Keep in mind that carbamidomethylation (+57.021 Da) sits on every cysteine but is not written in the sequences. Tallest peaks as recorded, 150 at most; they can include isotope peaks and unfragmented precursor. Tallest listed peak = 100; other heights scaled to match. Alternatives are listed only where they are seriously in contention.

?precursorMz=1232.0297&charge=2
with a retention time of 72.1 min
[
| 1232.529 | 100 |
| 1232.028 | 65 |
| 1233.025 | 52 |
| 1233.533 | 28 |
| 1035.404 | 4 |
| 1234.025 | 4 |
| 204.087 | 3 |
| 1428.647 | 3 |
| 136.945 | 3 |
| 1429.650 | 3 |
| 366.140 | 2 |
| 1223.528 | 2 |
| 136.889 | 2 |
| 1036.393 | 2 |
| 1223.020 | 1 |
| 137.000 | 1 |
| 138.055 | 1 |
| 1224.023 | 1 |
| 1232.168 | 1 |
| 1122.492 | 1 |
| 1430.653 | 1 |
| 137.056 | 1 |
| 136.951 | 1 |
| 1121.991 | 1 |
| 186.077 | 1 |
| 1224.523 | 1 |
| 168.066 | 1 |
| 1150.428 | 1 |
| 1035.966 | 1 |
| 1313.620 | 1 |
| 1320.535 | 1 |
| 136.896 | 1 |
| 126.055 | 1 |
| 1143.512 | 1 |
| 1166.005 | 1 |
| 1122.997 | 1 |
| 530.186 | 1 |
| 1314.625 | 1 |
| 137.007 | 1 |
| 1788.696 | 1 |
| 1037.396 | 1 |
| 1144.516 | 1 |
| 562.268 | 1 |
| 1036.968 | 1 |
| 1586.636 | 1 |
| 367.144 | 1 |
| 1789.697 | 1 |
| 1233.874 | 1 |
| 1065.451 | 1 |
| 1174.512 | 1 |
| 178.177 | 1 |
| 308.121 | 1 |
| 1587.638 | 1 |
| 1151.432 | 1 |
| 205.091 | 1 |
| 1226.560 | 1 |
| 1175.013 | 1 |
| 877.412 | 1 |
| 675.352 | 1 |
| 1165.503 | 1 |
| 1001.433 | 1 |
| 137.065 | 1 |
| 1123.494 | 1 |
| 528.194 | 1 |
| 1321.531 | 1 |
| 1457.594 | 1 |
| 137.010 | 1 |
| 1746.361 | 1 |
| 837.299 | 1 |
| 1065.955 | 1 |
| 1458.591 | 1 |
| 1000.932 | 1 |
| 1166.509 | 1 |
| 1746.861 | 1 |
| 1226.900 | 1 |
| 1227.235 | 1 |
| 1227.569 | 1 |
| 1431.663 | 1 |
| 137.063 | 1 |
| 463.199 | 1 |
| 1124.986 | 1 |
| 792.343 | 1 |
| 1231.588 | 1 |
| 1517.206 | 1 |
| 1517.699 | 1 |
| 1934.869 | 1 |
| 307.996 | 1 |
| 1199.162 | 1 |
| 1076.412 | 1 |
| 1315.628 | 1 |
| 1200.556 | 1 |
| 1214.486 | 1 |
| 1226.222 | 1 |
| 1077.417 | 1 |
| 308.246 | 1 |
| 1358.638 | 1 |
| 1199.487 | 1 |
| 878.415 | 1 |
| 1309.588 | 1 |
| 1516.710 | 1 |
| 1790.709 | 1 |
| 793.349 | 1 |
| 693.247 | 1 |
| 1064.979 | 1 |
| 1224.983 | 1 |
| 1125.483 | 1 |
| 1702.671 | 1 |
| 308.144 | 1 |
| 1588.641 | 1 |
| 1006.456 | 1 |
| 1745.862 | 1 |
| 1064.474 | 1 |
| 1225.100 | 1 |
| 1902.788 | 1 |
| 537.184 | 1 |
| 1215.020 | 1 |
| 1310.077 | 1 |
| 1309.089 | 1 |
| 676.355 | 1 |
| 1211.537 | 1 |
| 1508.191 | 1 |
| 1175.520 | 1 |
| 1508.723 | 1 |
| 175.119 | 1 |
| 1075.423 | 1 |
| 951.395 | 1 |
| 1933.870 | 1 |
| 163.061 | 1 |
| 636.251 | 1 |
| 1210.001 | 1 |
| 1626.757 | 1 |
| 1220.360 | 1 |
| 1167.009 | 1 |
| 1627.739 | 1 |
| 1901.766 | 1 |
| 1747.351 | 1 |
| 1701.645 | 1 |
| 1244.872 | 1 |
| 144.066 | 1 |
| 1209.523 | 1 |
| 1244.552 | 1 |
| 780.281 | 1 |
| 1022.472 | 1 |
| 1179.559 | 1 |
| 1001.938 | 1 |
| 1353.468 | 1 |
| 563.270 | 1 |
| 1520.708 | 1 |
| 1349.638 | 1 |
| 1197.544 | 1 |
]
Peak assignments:
530.186  y5
693.247  y6
780.281  y7
837.299  y8
1035.404  y10
1150.428  y11
1320.535  y13
1457.594  y14
1586.636  y15
1788.696  y17
1901.766  y18
951.395  y18++
1000.932  y19++
1065.451  y20++
463.199  b3
562.268  b4
675.352  b5
877.412  b7
1006.456  b8
1143.512  b9
1313.620  b11
1428.647  b12
1626.757  b14
1933.870  b17
1035.966  b18++
1064.474  b19++
1121.991  b20++
1165.503  b21++
1223.020  precursor-H2O++
1232.028  precursor++
563.270  b4 iso1
676.355  b5 iso1
878.415  b7 iso1
1001.433  y19++ iso1
1001.938  y19++ iso2
1064.979  b19++ iso1
1065.955  y20++ iso1
1122.492  b20++ iso1
1122.997  b20++ iso2
1123.494  b20++ iso3
1144.516  b9 iso1
1151.432  y11 iso1
1166.005  b21++ iso1
1166.509  b21++ iso2
1167.009  b21++ iso3
1223.528  precursor-H2O++ iso1
1224.023  precursor-H2O++ iso2
1224.523  precursor-H2O++ iso3
1232.529  precursor++ iso1
1233.025  precursor++ iso2
1233.533  precursor++ iso3
1314.625  b11 iso1
1315.628  b11 iso2
1321.531  y13 iso1
1429.650  b12 iso1
1430.653  b12 iso2
1431.663  b12 iso3
1458.591  y14 iso1
1587.638  y15 iso1
1588.641  y15 iso2
1789.697  y17 iso1
1790.709  y17 iso2
1934.869  b17 iso1
Sequence: FWEVISDEHGIDPTGSYHGDSD (99%)
Intensity explained: 88%; Backbone bonds with an ion: 17 of 21; Neutral mass: 2462.045 Da; Peptide ends: one end was not made by the enzyme; Order not fixed by the main ion series: F1-W2, S6-D7, G10-I11, P13-T14

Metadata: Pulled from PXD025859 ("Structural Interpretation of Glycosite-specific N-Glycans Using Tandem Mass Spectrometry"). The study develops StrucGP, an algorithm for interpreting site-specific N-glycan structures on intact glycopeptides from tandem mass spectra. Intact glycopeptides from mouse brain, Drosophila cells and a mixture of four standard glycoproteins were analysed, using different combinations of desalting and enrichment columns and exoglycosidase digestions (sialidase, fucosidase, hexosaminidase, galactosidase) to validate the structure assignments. Experimental condition: organism: Mus musculus; material: brain; treatment: sialidase. For digestion, trypsin was used. For these measurements the instrument was Orbitrap Fusion Lumos and fragmentation was done by HCD.